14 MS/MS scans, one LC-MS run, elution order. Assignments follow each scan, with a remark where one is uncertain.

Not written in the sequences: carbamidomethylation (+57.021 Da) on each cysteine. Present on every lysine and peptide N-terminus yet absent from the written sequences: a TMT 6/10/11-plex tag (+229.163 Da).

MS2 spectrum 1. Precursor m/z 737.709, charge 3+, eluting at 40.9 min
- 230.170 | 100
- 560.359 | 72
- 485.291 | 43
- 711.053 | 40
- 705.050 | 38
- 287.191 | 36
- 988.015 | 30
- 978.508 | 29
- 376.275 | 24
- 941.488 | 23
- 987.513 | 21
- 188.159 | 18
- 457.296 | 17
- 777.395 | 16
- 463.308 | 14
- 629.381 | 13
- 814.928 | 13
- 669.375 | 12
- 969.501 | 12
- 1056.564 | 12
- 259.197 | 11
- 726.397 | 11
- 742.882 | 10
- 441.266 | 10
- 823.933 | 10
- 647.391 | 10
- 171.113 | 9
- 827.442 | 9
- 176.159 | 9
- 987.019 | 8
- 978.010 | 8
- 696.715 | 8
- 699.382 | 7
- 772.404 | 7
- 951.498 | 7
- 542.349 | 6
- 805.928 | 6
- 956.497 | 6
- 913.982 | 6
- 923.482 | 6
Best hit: GPTPSGTNVGSSGRS[+79.9663]PSK (fair); GPTPSGTNVGSS[+79.9663]GRSPSK (speculative); GPTPSGTNVGS[+79.9663]SGRSPSK (speculative)
Localization is not certain.
Peak assignments, assuming the first:
376.275,y1
463.308,y2
560.359,y3
287.191,b1
485.291,b3
669.375,b5
726.397,b6
827.442,b7
941.488,b8
742.882,b14(2+)
542.349,y3-H2O
629.381,y4-H3PO4
814.928,y15-H3PO4(2+)
913.982,y17-H3PO4(2+)
923.482,b8-H2O
777.395,b15-H3PO4(2+)
259.197,a1
457.296,a3
705.050,precursor-H3PO4(3+)
230.170,whole tag

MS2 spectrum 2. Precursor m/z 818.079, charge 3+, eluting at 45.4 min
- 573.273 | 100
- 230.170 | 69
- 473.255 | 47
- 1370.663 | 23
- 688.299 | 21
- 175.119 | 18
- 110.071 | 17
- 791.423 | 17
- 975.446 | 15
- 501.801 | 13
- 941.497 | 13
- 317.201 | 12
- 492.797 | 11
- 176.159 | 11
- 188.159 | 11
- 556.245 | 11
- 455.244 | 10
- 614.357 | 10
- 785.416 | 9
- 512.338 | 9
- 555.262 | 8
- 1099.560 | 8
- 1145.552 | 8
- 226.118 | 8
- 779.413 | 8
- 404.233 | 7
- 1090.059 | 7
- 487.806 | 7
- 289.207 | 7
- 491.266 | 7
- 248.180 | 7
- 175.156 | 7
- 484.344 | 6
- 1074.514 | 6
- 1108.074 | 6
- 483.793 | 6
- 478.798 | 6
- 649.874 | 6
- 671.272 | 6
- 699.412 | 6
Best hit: SSSPGKPQAVSS[+79.9663]LN[+0.9840]SSHSR (good)
Peak assignments:
175.119,y1
573.273,y5
688.299,y6
317.201,b1
404.233,b2
491.266,b3
501.801,b6(2+)
614.357,b8(2+)
649.874,b9(2+)
699.412,b10(2+)
555.262,y5-H2O
556.245,y5-NH3
671.272,y6-NH3
473.255,b3-H2O
492.797,b6-H2O(2+)
289.207,a1
785.416,precursor-H3PO4(3+)
226.118,internal PQ
512.338,internal PGK
110.071,immonium H
230.170,whole tag

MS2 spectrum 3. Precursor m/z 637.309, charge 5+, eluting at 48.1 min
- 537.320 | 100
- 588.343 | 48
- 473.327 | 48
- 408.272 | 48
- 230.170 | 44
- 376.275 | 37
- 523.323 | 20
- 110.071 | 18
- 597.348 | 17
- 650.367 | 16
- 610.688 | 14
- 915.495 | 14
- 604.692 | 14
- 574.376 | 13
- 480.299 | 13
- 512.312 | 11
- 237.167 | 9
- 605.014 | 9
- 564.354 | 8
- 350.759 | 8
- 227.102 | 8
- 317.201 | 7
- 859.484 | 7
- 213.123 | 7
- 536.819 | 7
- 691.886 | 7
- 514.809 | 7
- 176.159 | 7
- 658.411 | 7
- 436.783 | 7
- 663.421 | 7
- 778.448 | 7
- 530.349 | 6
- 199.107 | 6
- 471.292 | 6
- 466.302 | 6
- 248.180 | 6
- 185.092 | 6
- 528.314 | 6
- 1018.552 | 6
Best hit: IKN[+0.9840]GSNPET[+79.9663]TTSGGCHSPEDTPK (fair)
Peak assignments:
376.275,y1
473.327,y2
237.167,y2(2+)
574.376,y3
915.495,y6
350.759,b2(2+)
408.272,b3(2+)
436.783,b4(2+)
480.299,b5(2+)
537.320,b6(2+)
650.367,b8(2+)
471.292,b5-H2O(2+)
528.314,b6-H2O(2+)
691.886,b9-H3PO4(2+)
185.092,internal SP
199.107,internal TP
227.102,internal PE
110.071,immonium H
230.170,whole tag

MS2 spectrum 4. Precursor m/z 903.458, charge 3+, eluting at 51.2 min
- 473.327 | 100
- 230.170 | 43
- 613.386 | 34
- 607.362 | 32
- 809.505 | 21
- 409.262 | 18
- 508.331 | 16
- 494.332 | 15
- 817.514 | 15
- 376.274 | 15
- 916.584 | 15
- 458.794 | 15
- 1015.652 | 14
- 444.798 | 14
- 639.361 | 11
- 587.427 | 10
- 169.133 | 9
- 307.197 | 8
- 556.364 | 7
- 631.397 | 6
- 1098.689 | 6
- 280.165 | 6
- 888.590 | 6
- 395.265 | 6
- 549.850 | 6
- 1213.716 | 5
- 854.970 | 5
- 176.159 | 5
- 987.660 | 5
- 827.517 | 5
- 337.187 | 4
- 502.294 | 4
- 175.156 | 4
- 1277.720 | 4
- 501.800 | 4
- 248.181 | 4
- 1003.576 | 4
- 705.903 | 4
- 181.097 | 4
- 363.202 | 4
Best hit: KTEVVM[+15.9949]N[+0.9840]S[+79.9663]QQT[+79.9663]PVGTPK (good)
Peak assignments:
376.274,y1
473.327,y2
631.397,y4
827.517,y6
587.427,b1
817.514,b3
409.262,b3(2+)
916.584,b4
458.794,b4(2+)
1015.652,b5
508.331,b5(2+)
1277.720,b7
639.361,b7(2+)
556.364,y3-H2O
613.386,y4-H2O
307.197,y4-H2O(2+)
809.505,y6-H2O
1098.689,b6-CH4SO
1213.716,b7-CH4SO
888.590,a4
987.660,a5
230.170,whole tag

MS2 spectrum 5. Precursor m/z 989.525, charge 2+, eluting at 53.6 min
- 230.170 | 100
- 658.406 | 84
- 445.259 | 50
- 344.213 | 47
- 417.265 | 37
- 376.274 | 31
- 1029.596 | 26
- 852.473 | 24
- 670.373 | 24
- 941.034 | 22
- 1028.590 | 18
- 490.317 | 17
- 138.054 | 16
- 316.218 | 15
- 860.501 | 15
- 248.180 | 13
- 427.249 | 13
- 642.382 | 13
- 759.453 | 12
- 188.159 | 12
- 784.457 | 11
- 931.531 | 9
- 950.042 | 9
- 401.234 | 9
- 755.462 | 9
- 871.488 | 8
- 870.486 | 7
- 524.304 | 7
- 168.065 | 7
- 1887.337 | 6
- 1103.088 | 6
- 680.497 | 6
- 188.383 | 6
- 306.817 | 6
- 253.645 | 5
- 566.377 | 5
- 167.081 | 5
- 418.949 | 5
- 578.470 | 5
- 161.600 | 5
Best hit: NTPQLS[+79.9663]PATTPANK (firm)
Peak assignments:
376.274,y1
490.317,y2
658.406,y4
759.453,y5
860.501,y6
931.531,y7
1028.590,y8
344.213,b1
445.259,b2
670.373,b4
427.249,b2-H2O
524.304,b3-H2O
852.473,b6-H3PO4
316.218,a1
417.265,a2
230.170,whole tag

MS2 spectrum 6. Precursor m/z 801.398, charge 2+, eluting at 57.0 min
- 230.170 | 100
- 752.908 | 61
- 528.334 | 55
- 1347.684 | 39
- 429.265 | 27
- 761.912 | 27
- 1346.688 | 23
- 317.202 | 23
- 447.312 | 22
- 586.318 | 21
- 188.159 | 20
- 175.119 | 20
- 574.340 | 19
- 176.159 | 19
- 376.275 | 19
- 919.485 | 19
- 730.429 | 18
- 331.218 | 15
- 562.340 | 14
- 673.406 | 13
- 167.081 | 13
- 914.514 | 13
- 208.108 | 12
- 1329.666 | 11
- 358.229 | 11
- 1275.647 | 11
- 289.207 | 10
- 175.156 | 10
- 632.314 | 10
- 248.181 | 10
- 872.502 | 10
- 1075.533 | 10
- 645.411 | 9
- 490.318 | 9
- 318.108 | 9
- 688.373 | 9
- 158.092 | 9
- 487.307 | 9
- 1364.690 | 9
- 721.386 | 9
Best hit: SLGSVQAPS[+79.9663]YGAR (good)
Peak assignments:
175.119,y1
317.202,b1
487.307,b3
574.340,b4
673.406,b5
872.502,b7
158.092,y1-NH3
632.314,y6-H3PO4
289.207,a1
645.411,a5
230.170,whole tag

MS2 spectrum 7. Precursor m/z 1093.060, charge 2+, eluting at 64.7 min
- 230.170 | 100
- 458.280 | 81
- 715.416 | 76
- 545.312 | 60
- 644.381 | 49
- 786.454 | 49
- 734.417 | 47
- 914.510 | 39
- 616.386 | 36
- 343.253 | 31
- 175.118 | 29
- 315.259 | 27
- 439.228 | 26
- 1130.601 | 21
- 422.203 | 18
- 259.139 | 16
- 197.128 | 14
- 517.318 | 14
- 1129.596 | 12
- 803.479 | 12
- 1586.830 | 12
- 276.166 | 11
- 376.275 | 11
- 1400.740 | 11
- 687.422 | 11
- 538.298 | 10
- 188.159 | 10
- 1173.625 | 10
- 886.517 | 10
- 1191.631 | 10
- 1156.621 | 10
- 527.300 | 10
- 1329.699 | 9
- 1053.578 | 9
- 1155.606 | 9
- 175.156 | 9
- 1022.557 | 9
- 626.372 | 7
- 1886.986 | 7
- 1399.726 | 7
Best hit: IDSVAAQPTATS[+79.9663]PVVYTR (fair); IDSVAAQPT[+79.9663]ATSPVVYTR (speculative); IDSVAAQPTAT[+79.9663]SPVVYTR (speculative)
Localization is not certain.
Peak assignments, assuming the first:
175.118,y1
276.166,y2
439.228,y3
538.298,y4
734.417,y6
343.253,b1
458.280,b2
545.312,b3
644.381,b4
715.416,b5
786.454,b6
914.510,b7
259.139,y2-NH3
422.203,y3-NH3
1173.625,y11-H3PO4
527.300,b3-H2O
626.372,b4-H2O
315.259,a1
517.318,a3
616.386,a4
687.422,a5
886.517,a7
197.128,internal PV
230.170,whole tag

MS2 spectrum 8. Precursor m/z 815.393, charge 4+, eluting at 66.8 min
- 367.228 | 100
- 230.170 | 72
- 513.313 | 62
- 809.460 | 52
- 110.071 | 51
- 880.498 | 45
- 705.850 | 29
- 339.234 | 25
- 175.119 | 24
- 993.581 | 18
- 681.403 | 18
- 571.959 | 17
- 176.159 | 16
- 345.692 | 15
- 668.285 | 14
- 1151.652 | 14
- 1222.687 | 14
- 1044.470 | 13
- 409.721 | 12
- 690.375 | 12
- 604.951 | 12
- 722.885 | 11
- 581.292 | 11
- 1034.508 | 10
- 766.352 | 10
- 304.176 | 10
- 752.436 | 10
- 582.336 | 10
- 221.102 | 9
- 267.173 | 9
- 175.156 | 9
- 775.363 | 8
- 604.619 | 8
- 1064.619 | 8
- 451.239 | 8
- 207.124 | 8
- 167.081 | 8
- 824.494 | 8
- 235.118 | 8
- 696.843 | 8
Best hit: HPPEQTNGVHT[+79.9663]PPHVASALAGAVS[+79.9663]PGALR via the M+1 peak (tentative); HPPEQT[+79.9663]NGVHTPPHVASALAGAVS[+79.9663]PGALR via the M+1 peak (speculative)
Localization is not certain.
Peak assignments, assuming the first:
175.119,y1
513.313,y5
367.228,b1
690.375,b4
345.692,b4(2+)
409.721,b5(2+)
582.336,y6-H3PO4
681.403,y7-H3PO4
752.436,y8-H3PO4
809.460,y9-H3PO4
880.498,y10-H3PO4
993.581,y11-H3PO4
1064.619,y12-H3PO4
1151.652,y13-H3PO4
1222.687,y14-H3PO4
451.239,b6-H2O(2+)
339.234,a1
207.124,internal PH-CO
235.118,internal PH
110.071,immonium H
230.170,whole tag

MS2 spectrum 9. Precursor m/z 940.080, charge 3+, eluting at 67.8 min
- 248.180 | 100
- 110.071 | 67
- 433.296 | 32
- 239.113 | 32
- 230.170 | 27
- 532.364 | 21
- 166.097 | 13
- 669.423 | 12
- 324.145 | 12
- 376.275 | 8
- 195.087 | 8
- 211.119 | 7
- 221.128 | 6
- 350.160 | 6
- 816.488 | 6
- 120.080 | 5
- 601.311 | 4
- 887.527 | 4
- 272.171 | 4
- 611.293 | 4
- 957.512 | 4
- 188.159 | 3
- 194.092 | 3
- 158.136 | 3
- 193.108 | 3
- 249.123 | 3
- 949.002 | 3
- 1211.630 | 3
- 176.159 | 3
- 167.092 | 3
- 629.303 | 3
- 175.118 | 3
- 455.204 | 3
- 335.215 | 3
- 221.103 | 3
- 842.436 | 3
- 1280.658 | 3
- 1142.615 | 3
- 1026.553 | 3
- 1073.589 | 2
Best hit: HTFS[+79.9663]GVAS[+79.9663]VESSS[+79.9663]GEAFHVGK (speculative); HTFS[+79.9663]GVASVESS[+79.9663]S[+79.9663]GEAFHVGK (speculative); HT[+79.9663]FS[+79.9663]GVASVESSS[+79.9663]GEAFHVGK (speculative); HT[+79.9663]FSGVAS[+79.9663]VESSS[+79.9663]GEAFHVGK (speculative)
Localization is not certain.
Peak assignments, assuming the first:
376.275,y1
433.296,y2
532.364,y3
669.423,y4
335.215,y4(2+)
816.488,y5
887.527,y6
1073.589,y8
1142.615,y9-H3PO4
110.071,immonium H
120.080,immonium F
230.170,whole tag

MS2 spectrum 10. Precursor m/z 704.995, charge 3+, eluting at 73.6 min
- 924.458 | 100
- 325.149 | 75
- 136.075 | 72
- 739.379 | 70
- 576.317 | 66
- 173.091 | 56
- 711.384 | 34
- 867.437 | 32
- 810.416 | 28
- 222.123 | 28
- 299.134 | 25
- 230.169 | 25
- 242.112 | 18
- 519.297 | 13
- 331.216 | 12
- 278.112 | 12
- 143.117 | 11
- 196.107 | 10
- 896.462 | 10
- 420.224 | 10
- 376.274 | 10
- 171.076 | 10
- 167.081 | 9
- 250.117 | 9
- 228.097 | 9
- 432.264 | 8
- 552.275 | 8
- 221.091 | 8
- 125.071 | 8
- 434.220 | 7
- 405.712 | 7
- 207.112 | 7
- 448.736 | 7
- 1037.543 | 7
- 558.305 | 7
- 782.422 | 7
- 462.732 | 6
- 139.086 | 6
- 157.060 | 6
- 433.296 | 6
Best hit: TTSGYAGGLSSAYGGLTS[+79.9663]PG (fair); TTSGYAGGLS[+79.9663]SAYGGLTSPG (speculative); TTSGYAGGLSS[+79.9663]AYGGLTSPG (speculative)
Localization is not certain.
Peak assignments, assuming the first:
173.091,y2
331.216,b1
432.264,b2
519.297,b3
576.317,b4
739.379,b5
810.416,b6
867.437,b7
924.458,b8
1037.543,b9
242.112,y3-H3PO4
558.305,b4-H2O
711.384,a5
782.422,a6
896.462,a8
221.091,internal GY
278.112,internal YGG
136.075,immonium Y
230.169,whole tag

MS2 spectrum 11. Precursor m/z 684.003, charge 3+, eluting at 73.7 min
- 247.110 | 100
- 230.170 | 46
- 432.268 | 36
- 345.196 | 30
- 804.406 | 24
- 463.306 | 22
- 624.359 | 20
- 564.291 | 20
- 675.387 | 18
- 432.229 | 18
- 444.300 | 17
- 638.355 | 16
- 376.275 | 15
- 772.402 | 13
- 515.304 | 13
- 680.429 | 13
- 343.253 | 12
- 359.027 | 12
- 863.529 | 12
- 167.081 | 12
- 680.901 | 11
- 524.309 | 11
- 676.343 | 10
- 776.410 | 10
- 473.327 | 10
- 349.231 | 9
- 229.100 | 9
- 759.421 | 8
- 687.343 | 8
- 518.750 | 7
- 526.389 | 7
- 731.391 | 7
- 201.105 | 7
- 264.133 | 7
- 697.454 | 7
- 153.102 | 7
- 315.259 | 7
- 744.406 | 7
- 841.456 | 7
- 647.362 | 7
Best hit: LTPRPS[+79.9663]PSPMIESTPM (fair)
Peak assignments:
247.110,y2
343.253,b1
444.300,b2
697.454,b4
349.231,b4(2+)
687.343,b10(2+)
229.100,y2-H2O
680.429,b4-NH3
863.529,b6-H3PO4
432.268,b6-H3PO4(2+)
524.309,b8-H3PO4(2+)
564.291,b8-H2O(2+)
638.355,b10-H3PO4(2+)
759.421,b12-H3PO4(2+)
315.259,a1
230.170,whole tag

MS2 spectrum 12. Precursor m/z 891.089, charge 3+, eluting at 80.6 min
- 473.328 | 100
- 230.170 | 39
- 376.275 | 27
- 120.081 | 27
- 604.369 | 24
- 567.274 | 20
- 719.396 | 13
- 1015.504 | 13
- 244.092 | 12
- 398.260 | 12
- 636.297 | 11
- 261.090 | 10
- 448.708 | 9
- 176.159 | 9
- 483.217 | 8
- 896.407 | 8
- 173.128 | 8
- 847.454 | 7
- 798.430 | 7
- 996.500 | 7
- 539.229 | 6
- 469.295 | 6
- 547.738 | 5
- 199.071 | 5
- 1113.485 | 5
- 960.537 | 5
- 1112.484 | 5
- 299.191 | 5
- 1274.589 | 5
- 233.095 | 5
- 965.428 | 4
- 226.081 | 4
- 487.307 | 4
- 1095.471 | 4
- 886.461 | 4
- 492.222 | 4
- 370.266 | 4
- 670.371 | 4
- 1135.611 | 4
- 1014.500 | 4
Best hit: S[+79.9663]VASNQSEM[+15.9949]EFSSLQDMPK via the M+2 peak (firm)
Peak assignments:
376.275,y1
473.328,y2
604.369,y3
719.396,y4
847.454,y5
960.537,y6
567.274,b3
896.407,b6
1112.484,b8
398.260,b2-H3PO4
469.295,b3-H3PO4
636.297,b4-H2O
670.371,b5-H3PO4
798.430,b6-H3PO4
965.428,b7-H2O
1014.500,b8-H3PO4
244.092,internal QD
120.081,immonium F
230.170,whole tag
1015.504,b8-H3PO4+i
1113.485,b8+i

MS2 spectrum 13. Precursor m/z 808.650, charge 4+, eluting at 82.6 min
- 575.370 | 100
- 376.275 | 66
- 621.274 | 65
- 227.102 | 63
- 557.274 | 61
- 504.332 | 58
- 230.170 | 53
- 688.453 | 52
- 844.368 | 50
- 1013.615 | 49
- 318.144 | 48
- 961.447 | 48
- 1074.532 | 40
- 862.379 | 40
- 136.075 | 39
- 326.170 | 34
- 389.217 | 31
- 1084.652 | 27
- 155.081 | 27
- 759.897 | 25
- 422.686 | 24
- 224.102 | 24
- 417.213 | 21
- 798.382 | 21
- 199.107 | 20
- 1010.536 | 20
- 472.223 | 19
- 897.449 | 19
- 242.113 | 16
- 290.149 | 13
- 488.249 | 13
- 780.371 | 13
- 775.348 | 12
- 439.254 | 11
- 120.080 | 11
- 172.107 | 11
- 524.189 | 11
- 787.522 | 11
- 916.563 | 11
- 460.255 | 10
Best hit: M[+15.9949]EDPGSVLSTACGT[+79.9663]PGYVAPEVLAQK (tentative); M[+15.9949]EDPGSVLST[+79.9663]ACGTPGYVAPEVLAQK (speculative); M[+15.9949]EDPGSVLS[+79.9663]TACGTPGYVAPEVLAQK (speculative)
Localization is not certain.
Peak assignments, assuming the first:
376.275,y1
504.332,y2
575.370,y3
688.453,y4
787.522,y5
916.563,y6
1013.615,y7
1084.652,y8
621.274,b3
775.348,b5
862.379,b6
961.447,b7
1074.532,b8
557.274,b3-CH4SO
798.382,b6-CH4SO
844.368,b6-H2O
897.449,b7-CH4SO
1010.536,b8-CH4SO
155.081,internal PG
199.107,internal PE-CO
224.102,internal PGS-H2O
227.102,internal PE
242.113,internal PGS
318.144,internal PGY
326.170,internal PEV
417.213,internal PGYV
439.254,internal PEVL
488.249,internal PGYVA
136.075,immonium Y
230.170,whole tag

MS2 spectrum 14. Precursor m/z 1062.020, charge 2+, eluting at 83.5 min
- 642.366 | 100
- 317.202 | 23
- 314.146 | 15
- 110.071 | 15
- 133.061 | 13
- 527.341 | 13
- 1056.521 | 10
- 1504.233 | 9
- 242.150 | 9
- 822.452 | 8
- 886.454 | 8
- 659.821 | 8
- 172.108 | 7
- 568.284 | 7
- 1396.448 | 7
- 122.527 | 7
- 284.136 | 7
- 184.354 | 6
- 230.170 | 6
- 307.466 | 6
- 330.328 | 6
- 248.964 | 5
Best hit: SPLDPM[+15.9949]TS[+79.9663]PGSGLILQAN (fair); SPLDPM[+15.9949]T[+79.9663]SPGSGLILQAN (speculative); SPLDPM[+15.9949]TSPGS[+79.9663]GLILQAN (speculative)
Localization is not certain.
Peak assignments, assuming the first:
133.061,y1
317.202,b1
527.341,b3
642.366,b4
886.454,b6
314.146,y3-H2O
822.452,b6-CH4SO
1056.521,b8-H3PO4
242.150,internal LQ
230.170,whole tag

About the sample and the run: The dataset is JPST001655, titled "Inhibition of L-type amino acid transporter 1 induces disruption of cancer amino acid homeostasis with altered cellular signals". The origin of the sample is Homo sapiens. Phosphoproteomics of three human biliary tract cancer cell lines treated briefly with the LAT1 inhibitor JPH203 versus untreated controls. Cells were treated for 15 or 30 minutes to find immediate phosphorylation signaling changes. Tryptic phosphopeptides enriched by Fe(III)-IMAC, TMT 10-plex labeled, mixed, high pH C18 fractionated; nano LC-MS/MS on Q Exactive, MS2-based TMT quantitation. Sample conditions: material: biliary tract cancer cells; strain: KKU-100; time: 30 min; extract: Fe(III)-IMAC phosphopeptide enrichment. The protease used was trypsin. Data acquired on Q Exactive.